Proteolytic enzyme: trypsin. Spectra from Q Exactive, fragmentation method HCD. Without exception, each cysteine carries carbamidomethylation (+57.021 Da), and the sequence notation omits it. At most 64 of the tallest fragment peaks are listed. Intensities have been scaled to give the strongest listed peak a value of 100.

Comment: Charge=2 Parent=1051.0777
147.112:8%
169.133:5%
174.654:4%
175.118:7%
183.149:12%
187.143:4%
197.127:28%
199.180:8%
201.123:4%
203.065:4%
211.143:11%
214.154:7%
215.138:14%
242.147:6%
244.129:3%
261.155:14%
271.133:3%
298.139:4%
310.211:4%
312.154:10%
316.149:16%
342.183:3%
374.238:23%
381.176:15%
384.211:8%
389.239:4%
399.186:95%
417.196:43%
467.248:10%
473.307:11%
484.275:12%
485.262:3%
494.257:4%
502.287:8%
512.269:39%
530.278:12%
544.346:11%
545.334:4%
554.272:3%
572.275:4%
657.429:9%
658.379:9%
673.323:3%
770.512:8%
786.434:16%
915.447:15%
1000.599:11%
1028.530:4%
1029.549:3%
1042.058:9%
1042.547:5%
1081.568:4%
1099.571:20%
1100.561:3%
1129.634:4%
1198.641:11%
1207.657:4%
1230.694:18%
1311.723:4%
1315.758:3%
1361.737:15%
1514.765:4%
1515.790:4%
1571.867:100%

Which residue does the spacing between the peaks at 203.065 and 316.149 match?
The separation is 113.084, consistent with leucine or isoleucine (L/I) at residue mass 113.084.

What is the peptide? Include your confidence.
SDLTLPLMTETEILAVINK
Est. probability: 99%
Other possibilities: nothing close

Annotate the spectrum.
{"y1+": 147.112, "int(LP-CO)": 183.149, "int(LT-CO)": 187.143, "int(LT-H2O)": 197.127, "b2+": 203.065, "int(LP)": 211.143, "int(LT)": 215.138, "y2-NH3+": 244.129, "y2+": 261.155, "b3-H2O+": 298.139, "b3+": 316.149, "int(PLM)": 342.183, "y3+": 374.238, "b4-H2O+": 399.186, "b4+": 417.196, "y4+": 473.307, "a5+": 502.287, "b5-H2O+": 512.269, "b5+": 530.278, "y5+": 544.346, "int(PLMTE)": 572.275, "y6+": 657.429, "int(PLMTET)": 673.323, "y7+": 770.512, "y14++": 786.434, "y9+": 1000.599, "precursor-H2O++": 1042.058, "precursor-NH3++": 1042.547, "y10+": 1129.634, "y11+": 1230.694, "y12+": 1361.737, "y14+": 1571.867}

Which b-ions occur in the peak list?
b2, b3, b4 and b5.